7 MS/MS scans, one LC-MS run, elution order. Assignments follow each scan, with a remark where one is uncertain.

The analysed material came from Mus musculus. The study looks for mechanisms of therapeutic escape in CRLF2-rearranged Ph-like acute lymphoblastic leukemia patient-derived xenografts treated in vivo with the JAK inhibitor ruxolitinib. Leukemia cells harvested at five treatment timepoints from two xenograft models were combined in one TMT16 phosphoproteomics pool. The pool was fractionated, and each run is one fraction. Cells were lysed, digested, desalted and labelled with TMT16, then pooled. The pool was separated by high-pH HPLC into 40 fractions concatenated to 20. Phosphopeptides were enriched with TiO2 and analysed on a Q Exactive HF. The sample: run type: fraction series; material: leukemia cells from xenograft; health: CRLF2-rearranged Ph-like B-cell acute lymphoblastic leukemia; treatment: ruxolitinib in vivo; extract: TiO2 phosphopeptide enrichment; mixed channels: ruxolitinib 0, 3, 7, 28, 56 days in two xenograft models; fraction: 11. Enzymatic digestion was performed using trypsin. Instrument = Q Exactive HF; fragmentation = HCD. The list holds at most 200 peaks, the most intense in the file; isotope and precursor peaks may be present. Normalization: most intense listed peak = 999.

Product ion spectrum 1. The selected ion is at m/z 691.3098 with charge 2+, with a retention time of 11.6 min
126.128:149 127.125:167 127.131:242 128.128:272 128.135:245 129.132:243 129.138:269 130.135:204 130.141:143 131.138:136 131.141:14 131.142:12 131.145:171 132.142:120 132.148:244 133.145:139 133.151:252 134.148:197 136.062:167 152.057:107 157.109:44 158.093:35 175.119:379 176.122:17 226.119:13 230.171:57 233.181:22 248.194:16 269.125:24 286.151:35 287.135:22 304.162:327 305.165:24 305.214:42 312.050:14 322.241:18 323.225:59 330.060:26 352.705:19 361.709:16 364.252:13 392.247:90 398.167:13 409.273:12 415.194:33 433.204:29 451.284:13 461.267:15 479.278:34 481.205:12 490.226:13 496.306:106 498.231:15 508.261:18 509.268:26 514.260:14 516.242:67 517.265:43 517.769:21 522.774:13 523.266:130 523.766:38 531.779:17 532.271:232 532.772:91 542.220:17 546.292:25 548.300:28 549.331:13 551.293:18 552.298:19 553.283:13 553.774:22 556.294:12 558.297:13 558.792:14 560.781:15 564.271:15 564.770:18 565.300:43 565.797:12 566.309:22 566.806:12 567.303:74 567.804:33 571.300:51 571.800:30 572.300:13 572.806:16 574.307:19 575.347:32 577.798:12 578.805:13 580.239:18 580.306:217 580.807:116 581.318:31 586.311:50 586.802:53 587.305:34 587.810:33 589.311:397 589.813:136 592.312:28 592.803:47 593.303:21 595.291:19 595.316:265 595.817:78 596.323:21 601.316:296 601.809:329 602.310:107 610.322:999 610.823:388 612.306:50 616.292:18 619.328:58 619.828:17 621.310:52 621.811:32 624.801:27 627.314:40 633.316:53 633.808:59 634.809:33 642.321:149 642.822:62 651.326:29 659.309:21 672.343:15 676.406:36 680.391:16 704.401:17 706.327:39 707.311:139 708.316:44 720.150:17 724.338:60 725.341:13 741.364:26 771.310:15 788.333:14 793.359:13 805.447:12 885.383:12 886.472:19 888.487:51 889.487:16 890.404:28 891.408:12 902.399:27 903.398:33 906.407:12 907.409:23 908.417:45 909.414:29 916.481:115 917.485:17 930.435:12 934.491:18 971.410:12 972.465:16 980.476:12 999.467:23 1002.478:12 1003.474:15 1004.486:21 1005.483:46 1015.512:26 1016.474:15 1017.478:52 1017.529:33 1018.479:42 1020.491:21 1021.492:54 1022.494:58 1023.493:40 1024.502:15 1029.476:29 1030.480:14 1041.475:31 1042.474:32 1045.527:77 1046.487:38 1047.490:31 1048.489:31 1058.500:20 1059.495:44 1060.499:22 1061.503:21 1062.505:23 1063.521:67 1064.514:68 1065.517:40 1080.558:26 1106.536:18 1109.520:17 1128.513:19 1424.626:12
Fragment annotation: reporter (126.13), reporter (127.13), reporter (127.13), reporter (128.13), reporter (128.14), reporter (129.13), reporter (129.14), reporter (130.14), reporter (130.14), reporter (131.14), reporter (131.14), reporter (131.14), reporter (131.15), reporter (132.14), reporter (132.15), reporter (133.15), reporter (133.15), reporter (134.15), y1-H2O (157.11), y1-NH3 (158.09), y1 (175.12), y1+i (176.12), y2-H2O (286.15), y2-NH3 (287.14), y2 (304.16), y2+i (305.17), cleaved tag (305.21), b4-H3PO4^2 (352.71), a1 (364.25), b1 (392.25), y3-H2O (415.19), y3 (433.20), a2 (451.28), b2-H2O (461.27), b2 (479.28), y4-CH4SO (516.24), b3-H3PO4 (548.30), y4 (580.24), precursor-H3PO4^2 (642.32), precursor-H3PO4^2+i (642.82), precursor-CH4SO^2 (659.31), y5-CH4SO (672.34), b4-H3PO4 (704.40), b6-H3PO4 (980.48), b7-H3PO4 (1109.52)
Candidate: (tmtpro)-SSS(ph)RM(ox)EER (0.90); or (tmtpro)-SS(ph)SRM(ox)EER (0.05)
PTMs: a TMTpro tag on the N-terminus, phosphorylation on S3 and oxidation on M5
Protein: Transcriptional repressor p66-beta (Gatad2b, Q8VHR5)
Protein's organism: Mus musculus

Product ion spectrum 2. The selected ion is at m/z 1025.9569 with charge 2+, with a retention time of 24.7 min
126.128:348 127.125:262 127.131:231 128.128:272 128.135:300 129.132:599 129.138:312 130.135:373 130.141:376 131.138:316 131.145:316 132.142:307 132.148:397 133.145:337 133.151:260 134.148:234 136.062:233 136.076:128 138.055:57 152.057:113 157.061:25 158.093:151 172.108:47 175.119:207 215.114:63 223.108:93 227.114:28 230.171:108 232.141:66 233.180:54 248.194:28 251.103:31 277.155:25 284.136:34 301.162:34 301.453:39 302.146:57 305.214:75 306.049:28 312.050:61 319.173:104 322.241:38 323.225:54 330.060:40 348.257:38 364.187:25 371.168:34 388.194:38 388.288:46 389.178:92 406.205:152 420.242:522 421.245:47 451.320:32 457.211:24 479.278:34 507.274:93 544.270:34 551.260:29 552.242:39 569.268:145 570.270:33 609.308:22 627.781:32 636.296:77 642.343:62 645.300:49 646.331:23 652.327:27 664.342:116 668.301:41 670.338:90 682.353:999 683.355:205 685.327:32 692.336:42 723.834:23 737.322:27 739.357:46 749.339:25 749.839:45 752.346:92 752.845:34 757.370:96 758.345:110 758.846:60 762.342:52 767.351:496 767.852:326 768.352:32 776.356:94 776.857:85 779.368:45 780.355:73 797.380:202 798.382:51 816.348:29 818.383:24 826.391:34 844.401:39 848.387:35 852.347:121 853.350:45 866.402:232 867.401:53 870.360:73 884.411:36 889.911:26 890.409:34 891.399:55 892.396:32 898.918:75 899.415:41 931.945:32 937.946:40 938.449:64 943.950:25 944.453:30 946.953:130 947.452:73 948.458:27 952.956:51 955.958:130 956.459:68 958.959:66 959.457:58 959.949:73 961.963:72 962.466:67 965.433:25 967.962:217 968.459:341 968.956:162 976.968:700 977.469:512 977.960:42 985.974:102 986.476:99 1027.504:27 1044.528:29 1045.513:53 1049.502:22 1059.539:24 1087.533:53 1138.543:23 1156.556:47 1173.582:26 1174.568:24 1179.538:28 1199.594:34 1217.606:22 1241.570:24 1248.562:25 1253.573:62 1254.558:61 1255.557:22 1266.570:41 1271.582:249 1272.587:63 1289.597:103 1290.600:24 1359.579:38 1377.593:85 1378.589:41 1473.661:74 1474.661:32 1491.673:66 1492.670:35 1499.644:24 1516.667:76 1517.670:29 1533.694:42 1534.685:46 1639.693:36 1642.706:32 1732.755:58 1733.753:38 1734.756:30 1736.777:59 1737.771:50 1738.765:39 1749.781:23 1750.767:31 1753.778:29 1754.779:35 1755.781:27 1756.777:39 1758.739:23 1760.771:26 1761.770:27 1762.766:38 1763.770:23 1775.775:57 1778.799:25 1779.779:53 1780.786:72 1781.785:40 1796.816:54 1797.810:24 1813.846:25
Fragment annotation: reporter (126.13), reporter (127.13), reporter (127.13), reporter (128.13), reporter (128.14), reporter (129.13), reporter (129.14), reporter (130.14), reporter (130.14), reporter (131.14), reporter (131.15), reporter (132.14), reporter (132.15), reporter (133.15), reporter (133.15), reporter (134.15), immonium Y (136.08), y1-NH3 (158.09), y1 (175.12), y2-NH3 (215.11), internal-SY-CO (223.11), y2 (232.14), internal-SY (251.10), internal-LY (277.16), y3-H2O (301.16), y3-NH3 (302.15), cleaved tag (305.21), y3 (319.17), internal-LYS (364.19), y4-H2O (388.19), y4-NH3 (389.18), y4 (406.21), b1 (420.24), b1+i (421.25), a2 (479.28), b2 (507.27), b7^2 (544.27), y5-H2O (551.26), y5-NH3 (552.24), y5 (569.27), y5+i (570.27), b9-H3PO4^2 (636.30), a3 (642.34), b3-H2O (652.33), y6-H2O (664.34), b3 (670.34), y6 (682.35), y6+i (683.36), y13-H3PO4^2 (723.83), b4-H2O (739.36), b4 (757.37), y14-H3PO4^2 (767.35), y14-H3PO4^2+i (767.85), y14-H3PO4^2+2i (768.35), y7-H2O (779.37), y7-NH3 (780.36), y7 (797.38), y7+i (798.38), b5-H2O (826.39), b5 (844.40), y8-H3PO4 (866.40), y8-H3PO4+i (867.40), b14-H3PO4^2 (889.91), b14-H3PO4^2+i (890.41), precursor-H3PO4^2 (976.97), precursor-H3PO4^2+i (977.47), a7 (1059.54), b7 (1087.53), b8-H3PO4 (1156.56), b9-H3PO4 (1271.58), b9-H3PO4+i (1272.59), y14-H3PO4 (1533.69), y14-H3PO4+i (1534.69), b12 (1732.76), b12+i (1733.75), b12+2i (1734.76)
Candidate: (tmtpro)-DSYSSSRS(ph)DLYSSGR (0.95)
PTMs: a TMTpro tag on the N-terminus and phosphorylation on S8

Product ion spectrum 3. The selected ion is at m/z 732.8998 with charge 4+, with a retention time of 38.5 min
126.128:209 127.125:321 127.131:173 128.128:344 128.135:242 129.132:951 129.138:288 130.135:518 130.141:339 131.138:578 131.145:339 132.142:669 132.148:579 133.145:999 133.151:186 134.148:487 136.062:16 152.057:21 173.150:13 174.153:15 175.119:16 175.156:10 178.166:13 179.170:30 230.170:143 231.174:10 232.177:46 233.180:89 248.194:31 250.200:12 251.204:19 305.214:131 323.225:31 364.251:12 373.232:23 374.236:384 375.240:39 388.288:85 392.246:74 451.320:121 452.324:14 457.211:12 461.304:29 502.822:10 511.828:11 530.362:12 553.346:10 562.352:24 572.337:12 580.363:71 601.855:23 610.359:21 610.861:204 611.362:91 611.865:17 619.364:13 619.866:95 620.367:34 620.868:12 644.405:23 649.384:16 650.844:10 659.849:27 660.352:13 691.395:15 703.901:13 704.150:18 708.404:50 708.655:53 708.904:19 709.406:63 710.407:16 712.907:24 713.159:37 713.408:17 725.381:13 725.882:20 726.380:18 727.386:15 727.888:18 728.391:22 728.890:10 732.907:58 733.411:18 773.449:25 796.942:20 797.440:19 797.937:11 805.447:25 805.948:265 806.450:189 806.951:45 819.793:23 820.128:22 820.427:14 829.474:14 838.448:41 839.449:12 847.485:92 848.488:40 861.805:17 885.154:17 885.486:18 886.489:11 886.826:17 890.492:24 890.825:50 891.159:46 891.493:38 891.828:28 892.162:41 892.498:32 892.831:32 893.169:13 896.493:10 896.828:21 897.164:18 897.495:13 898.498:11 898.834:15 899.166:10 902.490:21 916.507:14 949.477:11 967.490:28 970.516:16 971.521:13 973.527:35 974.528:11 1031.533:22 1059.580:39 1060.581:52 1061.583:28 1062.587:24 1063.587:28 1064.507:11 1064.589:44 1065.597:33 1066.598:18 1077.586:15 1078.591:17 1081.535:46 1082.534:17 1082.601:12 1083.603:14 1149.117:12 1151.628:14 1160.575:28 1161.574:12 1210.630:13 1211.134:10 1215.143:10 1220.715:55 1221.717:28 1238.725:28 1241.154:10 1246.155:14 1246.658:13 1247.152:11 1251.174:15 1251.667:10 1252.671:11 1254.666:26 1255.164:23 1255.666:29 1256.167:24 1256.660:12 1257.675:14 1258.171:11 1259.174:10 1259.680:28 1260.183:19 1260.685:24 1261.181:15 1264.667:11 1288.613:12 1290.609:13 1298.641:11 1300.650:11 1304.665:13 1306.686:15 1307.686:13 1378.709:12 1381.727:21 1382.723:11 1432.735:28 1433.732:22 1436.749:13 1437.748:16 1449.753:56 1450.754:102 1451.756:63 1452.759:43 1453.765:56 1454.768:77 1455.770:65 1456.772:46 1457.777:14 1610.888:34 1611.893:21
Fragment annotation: reporter (126.13), reporter (127.13), reporter (127.13), reporter (128.13), reporter (128.14), reporter (129.13), reporter (129.14), reporter (130.14), reporter (130.14), reporter (131.14), reporter (131.15), reporter (132.14), reporter (132.15), reporter (133.15), reporter (133.15), reporter (134.15), cleaved tag (305.21), y1 (451.32), y1+i (452.32), b4-H3PO4^2 (502.82), b5-H3PO4^2 (553.35), y2-H2O (562.35), b3-H3PO4 (572.34), y2 (580.36), b6-H3PO4^2 (610.86), b6-H3PO4^2+i (611.36), b6-H3PO4^2+2i (611.87), internal-PK(tmtpro)N (644.41), internal-K(tmtpro)TD (649.38), b6-H2O^2 (650.84), b6^2 (659.85), b6^2+i (660.35), y3-H2O (691.40), precursor-H3PO4^4 (708.40), precursor-H3PO4^4+i (708.66), precursor-H3PO4^4+2i (708.90), y3 (709.41), y3+i (710.41), precursor-H2O^4 (728.39), internal-PK(tmtpro)NE (773.45), y8-H2O^2 (796.94), y8-H2O^2+i (797.44), y8-H2O^2+2i (797.94), y8^2 (805.95), y8^2+i (806.45), y8^2+2i (806.95), y13^3 (819.79), y13^3+i (820.13), y4 (838.45), y4+i (839.45), internal-PTK(tmtpro)TD (847.49), internal-PTK(tmtpro)TD+i (848.49), internal-PK(tmtpro)NEE (902.49), y5-H2O (949.48), y5 (967.49), internal-PK(tmtpro)NEEE (1031.53), y6-NH3 (1064.51), y6 (1081.54), y6+i (1082.53), b6-H3PO4 (1220.72), b6-H3PO4+i (1221.72), y8 (1610.89), y8+i (1611.89)
Candidate: (tmtpro)-S(ph)PTK(tmtpro)TDPK(tmtpro)NEEEEK(tmtpro) (0.50); or (tmtpro)-SPT(ph)K(tmtpro)TDPK(tmtpro)NEEEEK(tmtpro) (0.30); or (tmtpro)-SPTK(tmtpro)T(ph)DPK(tmtpro)NEEEEK(tmtpro) (0.15)

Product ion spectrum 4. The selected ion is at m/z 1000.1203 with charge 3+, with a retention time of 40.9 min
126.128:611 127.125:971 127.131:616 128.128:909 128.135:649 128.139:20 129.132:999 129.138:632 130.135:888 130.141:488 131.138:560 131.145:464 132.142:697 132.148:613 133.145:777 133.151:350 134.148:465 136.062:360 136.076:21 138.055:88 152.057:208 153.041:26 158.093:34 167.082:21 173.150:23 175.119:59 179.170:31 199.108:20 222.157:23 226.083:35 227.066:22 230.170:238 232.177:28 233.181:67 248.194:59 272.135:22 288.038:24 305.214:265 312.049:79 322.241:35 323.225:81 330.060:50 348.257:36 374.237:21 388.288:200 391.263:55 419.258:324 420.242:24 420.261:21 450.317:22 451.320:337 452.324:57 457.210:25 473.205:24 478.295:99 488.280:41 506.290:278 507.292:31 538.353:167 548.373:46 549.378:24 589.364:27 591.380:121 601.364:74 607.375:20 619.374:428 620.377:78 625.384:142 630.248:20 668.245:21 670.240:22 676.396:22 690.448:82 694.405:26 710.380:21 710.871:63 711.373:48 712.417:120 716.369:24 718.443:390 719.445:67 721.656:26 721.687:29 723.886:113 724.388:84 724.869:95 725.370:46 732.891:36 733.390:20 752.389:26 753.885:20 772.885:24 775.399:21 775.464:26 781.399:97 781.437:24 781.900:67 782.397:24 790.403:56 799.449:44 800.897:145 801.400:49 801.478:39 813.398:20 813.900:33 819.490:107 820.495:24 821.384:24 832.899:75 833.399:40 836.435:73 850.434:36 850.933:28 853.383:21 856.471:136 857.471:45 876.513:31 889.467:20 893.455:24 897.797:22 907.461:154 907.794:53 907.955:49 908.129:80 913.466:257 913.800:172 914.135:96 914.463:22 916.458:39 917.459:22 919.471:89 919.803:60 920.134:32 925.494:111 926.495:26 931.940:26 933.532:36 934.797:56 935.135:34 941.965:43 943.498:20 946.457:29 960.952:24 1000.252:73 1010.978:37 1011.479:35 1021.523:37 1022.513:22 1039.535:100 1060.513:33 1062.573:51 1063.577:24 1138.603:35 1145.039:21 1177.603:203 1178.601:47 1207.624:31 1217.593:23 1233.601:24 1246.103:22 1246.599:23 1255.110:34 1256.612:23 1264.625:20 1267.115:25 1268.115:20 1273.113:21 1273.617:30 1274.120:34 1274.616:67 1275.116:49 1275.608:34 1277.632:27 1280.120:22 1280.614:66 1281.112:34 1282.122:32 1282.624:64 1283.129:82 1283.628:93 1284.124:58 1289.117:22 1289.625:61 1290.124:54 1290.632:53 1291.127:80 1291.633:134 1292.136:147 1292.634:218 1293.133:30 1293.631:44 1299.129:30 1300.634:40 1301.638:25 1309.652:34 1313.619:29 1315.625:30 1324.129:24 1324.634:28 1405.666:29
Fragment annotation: reporter (126.13), reporter (127.13), reporter (127.13), reporter (128.13), reporter (128.14), reporter (128.14), reporter (129.13), reporter (129.14), reporter (130.14), reporter (130.14), reporter (131.14), reporter (131.15), reporter (132.14), reporter (132.15), reporter (133.15), reporter (133.15), reporter (134.15), internal-DR (272.14), cleaved tag (305.21), a1 (391.26), b1 (419.26), b1+i (420.26), y1 (451.32), y1+i (452.32), a2 (478.30), b2-H2O (488.28), b2 (506.29), b2+i (507.29), y2 (538.35), a3 (591.38), b3-H2O (601.36), y3-H2O (607.38), b3 (619.37), b3+i (620.38), y3 (625.38), a4 (690.45), y4-H2O (694.41), y4 (712.42), b4 (718.44), b4+i (719.45), b11^2 (724.87), b11^2+i (725.37), y5-H2O (781.44), y5 (799.45), b5-H2O (801.48), b5 (819.49), b5+i (820.50), b13-H3PO4^2 (832.90), b13-H3PO4^2+i (833.40), y6 (856.47), y6+i (857.47), b6 (876.51), y7-H3PO4 (925.49), y7-H3PO4+i (926.50), b7 (933.53), y8-H3PO4 (1039.54), b8 (1062.57), b8+i (1063.58), y9-H3PO4 (1138.60), b9 (1177.60), b9+i (1178.60), b10-H2O (1274.62)
Candidate: (tmtpro)-NSLVTGGEDDRM(ox)S(ph)VNS(ph)GSSSSK(tmtpro) (0.98)
PTMs: a TMTpro tag on the N-terminus, oxidation on M12, phosphorylation on S13, phosphorylation on S16 and a TMTpro tag on K22
Protein: Cohesin subunit SA-1 (Stag1, Q9D3E6)
Protein's organism: Mus musculus

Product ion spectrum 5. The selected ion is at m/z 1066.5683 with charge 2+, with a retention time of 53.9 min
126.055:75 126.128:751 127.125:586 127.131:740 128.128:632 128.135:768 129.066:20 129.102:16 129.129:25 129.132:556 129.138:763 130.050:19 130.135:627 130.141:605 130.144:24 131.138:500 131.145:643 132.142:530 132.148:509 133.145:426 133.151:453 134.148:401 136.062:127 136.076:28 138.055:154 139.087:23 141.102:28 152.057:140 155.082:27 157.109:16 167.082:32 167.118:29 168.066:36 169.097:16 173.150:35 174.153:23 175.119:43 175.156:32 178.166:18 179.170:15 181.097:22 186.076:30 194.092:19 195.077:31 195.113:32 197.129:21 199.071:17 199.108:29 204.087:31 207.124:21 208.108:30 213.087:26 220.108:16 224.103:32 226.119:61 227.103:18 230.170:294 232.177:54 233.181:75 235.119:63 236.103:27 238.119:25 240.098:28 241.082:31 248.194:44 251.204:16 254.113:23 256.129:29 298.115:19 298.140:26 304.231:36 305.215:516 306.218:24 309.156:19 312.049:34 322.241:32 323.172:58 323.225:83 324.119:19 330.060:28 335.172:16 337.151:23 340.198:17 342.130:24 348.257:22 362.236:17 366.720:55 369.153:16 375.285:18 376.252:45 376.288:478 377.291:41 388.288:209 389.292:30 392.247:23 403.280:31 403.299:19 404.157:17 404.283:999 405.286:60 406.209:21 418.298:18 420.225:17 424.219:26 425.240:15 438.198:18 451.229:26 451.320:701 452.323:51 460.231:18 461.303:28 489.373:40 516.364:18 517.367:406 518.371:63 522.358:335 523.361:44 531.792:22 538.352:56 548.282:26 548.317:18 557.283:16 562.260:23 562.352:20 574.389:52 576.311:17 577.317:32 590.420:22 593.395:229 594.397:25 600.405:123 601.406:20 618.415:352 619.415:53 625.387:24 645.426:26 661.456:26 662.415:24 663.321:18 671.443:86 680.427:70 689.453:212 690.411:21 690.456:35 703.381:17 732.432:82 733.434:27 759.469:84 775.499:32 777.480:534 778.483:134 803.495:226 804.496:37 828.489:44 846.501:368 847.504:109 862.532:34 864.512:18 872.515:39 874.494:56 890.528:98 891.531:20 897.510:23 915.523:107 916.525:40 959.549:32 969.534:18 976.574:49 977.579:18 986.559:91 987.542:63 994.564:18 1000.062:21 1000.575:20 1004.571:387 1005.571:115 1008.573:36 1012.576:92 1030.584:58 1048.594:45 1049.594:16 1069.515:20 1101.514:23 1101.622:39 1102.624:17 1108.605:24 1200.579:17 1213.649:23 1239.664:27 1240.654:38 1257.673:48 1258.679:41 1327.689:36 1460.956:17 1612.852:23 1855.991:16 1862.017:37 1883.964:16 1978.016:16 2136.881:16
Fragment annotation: reporter (126.13), reporter (127.13), reporter (127.13), reporter (128.13), reporter (128.14), reporter (129.13), reporter (129.13), reporter (129.14), reporter (130.14), reporter (130.14), reporter (130.14), reporter (131.14), reporter (131.15), reporter (132.14), reporter (132.15), reporter (133.15), reporter (133.15), reporter (134.15), internal-PSA-H2O (238.12), internal-PSA (256.13), cleaved tag (305.22), cleaved tag+i (306.22), a1 (376.29), a1+i (377.29), b1 (404.28), b1+i (405.29), y1 (451.32), y1+i (452.32), a2 (489.37), b2 (517.37), b2+i (518.37), y2 (522.36), y2+i (523.36), a3 (590.42), y3 (593.40), y3+i (594.40), b3-H2O (600.41), b3-H2O+i (601.41), b3 (618.42), b3+i (619.42), a4 (661.46), y4-H2O (662.42), b4-H2O (671.44), y4 (680.43), b4 (689.45), b4+i (690.46), y5-H2O (759.47), a5 (775.50), y5 (777.48), y5+i (778.48), b5 (803.50), b5+i (804.50), y6-H3PO4 (846.50), y6-H3PO4+i (847.50), a6 (862.53), b6-H2O (872.52), b6 (890.53), b6+i (891.53), a7 (976.57), a7+i (977.58), b7-H2O (986.56), b7-NH3 (987.54), b7 (1004.57), b7+i (1005.57), y8-H3PO4 (1030.58), b8 (1101.62), b8+i (1102.62), b10-H3PO4 (1257.67), b10-H3PO4+i (1258.68)
Candidate: (tmtpro)-VLTANSNPSS(ph)PSAAK(tmtpro) (0.95)
PTMs: a TMTpro tag on the N-terminus, phosphorylation on S10 and a TMTpro tag on K15
Protein: MRG/MORF4L-binding protein (Mrgbp, Q9DAT2)
Protein's organism: Mus musculus

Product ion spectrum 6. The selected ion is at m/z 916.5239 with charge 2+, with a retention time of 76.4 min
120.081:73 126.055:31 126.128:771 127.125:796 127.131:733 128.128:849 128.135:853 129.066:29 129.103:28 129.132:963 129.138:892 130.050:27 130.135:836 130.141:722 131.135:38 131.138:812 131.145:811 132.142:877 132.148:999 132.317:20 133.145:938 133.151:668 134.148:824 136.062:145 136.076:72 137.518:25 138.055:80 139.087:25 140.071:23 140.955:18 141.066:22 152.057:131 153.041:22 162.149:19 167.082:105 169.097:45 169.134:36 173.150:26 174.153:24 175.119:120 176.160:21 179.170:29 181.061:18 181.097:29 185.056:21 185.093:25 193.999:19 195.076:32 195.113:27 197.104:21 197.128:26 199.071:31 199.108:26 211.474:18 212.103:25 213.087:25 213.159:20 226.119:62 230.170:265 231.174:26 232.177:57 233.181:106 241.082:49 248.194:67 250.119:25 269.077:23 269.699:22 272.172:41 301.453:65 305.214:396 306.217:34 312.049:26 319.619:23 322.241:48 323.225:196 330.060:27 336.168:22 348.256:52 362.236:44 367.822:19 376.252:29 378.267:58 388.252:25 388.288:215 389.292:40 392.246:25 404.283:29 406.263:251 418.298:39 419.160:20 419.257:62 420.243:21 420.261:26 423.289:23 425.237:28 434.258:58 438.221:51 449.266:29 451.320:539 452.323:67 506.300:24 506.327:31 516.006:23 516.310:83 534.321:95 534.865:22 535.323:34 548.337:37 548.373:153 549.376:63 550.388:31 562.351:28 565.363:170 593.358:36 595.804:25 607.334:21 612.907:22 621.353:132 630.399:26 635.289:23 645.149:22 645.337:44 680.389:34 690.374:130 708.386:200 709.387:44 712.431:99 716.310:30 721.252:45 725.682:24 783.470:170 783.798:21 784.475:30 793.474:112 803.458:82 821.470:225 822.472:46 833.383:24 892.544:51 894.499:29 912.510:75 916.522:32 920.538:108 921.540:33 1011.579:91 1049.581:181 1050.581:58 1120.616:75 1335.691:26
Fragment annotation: immonium F (120.08), reporter (126.13), reporter (127.13), reporter (127.13), reporter (128.13), reporter (128.14), reporter (129.13), reporter (129.14), reporter (130.14), reporter (130.14), reporter (131.14), reporter (131.14), reporter (131.15), reporter (132.14), reporter (132.15), reporter (133.15), reporter (133.15), reporter (134.15), internal-LV (213.16), cleaved tag (305.21), cleaved tag+i (306.22), a1 (378.27), b1 (406.26), y1 (451.32), y1+i (452.32), a2 (506.33), b2-H2O (516.31), b2 (534.32), b2+i (535.32), y2-NH3 (548.34), y2 (565.36), a3 (593.36), b3 (621.35), a4 (680.39), b4-H2O (690.37), b4 (708.39), b4+i (709.39), y3 (712.43), y4 (783.47), y4+i (784.48), a5 (793.47), b5-H2O (803.46), b5 (821.47), b5+i (822.47), a6 (892.54), y5-H2O (894.50), y5 (912.51), precursor^2 (916.52), b6 (920.54), b6+i (921.54), y6 (1011.58), b7 (1049.58), b7+i (1050.58), b8 (1120.62)
Candidate: (tmtpro)-TQSSLVEAFNK(tmtpro) (0.99)
PTMs: a TMTpro tag on the N-terminus and a TMTpro tag on K11
Protein: Zinc finger protein 687 (Znf687, Q9D2D7)
Protein's organism: Mus musculus

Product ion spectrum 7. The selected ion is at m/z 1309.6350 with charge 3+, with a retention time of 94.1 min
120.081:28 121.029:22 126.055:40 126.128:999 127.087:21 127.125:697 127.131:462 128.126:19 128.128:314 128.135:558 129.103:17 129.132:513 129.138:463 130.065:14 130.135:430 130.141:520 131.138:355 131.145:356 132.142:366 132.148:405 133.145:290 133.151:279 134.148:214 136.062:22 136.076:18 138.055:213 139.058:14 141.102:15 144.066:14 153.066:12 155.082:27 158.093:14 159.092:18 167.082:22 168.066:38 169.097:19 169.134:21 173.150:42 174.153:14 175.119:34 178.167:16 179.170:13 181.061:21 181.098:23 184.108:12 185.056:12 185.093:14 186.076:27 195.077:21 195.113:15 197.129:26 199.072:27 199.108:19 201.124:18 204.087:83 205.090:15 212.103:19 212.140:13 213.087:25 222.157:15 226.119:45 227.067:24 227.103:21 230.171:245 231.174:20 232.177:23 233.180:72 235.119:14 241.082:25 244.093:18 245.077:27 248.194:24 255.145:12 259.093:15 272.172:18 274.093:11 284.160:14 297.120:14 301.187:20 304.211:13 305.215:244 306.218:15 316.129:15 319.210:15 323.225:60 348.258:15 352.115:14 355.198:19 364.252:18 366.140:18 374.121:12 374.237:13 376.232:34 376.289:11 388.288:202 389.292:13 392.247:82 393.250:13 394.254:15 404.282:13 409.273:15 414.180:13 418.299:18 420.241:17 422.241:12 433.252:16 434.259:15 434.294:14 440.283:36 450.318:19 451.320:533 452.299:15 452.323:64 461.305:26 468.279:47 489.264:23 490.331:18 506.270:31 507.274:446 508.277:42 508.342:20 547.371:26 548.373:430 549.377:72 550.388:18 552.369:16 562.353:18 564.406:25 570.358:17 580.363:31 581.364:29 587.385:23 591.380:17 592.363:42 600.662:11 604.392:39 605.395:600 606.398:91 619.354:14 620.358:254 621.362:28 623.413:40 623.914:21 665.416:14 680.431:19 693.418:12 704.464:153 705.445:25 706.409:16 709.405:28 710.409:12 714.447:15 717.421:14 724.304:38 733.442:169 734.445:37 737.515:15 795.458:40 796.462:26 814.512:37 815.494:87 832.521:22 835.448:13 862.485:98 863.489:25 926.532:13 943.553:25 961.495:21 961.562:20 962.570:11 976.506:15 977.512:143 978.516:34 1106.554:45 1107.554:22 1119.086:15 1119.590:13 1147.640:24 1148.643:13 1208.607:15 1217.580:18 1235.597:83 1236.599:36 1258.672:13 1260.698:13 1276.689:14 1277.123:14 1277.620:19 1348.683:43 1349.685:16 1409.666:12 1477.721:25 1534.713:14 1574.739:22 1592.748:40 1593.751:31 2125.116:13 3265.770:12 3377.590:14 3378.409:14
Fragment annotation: reporter (126.13), internal-GP-CO (127.09), reporter (127.13), reporter (127.13), reporter (128.13), reporter (128.13), reporter (128.14), reporter (129.13), reporter (129.14), reporter (130.14), reporter (130.14), reporter (131.14), reporter (131.15), reporter (132.14), reporter (132.15), reporter (133.15), reporter (133.15), reporter (134.15), internal-GP (155.08), immonium W (159.09), internal-ED-H2O (227.07), internal-EE-H2O (241.08), internal-ED (245.08), internal-EE (259.09), cleaved tag (305.22), cleaved tag+i (306.22), internal-EW (316.13), a1 (364.25), internal-EDE (374.12), b1 (392.25), b1+i (393.25), y1-NH3 (434.29), y1 (451.32), y1+i (452.32), b2-H2O (489.26), internal-GK(tmtpro) (490.33), b2 (507.27), b2+i (508.28), y2 (548.37), y2+i (549.38), y3-H2O (587.39), internal-TGK(tmtpro) (591.38), a3 (592.36), y3 (605.40), y3+i (606.40), b3 (620.36), b3+i (621.36), y4 (704.46), a4 (705.45), internal-DTGK(tmtpro) (706.41), b4 (733.44), b4+i (734.45), y5-NH3 (815.49), y5 (832.52), b5 (862.49), b5+i (863.49), y6-H2O (943.55), y6 (961.56), y6+i (962.57), b6 (977.51), b6+i (978.52), b7 (1106.55), b7+i (1107.55), y15-H3PO4^2 (1119.09), y15-H3PO4^2+i (1119.59), y7 (1147.64), y7+i (1148.64), b8-H2O (1217.58), b8 (1235.60), b8+i (1236.60), y8-H2O (1258.67), y8 (1276.69), b18-H3PO4^2 (1277.12), b18-H3PO4^2+i (1277.62), b9 (1348.68), b9+i (1349.69), b10 (1477.72), b11-H2O (1574.74), b11 (1592.75), b11+i (1593.75)
Candidate: (tmtpro)-SDLIEDEELEDTGK(tmtpro)GS(ph)EDEWEQVGPK(tmtpro) (0.70); or (tmtpro)-SDLIEDEELEDT(ph)GK(tmtpro)GSEDEWEQVGPK(tmtpro) (0.25)
Protein: Ubiquitin carboxyl-terminal hydrolase 10 (Usp10, P52479)
Protein's organism: Mus musculus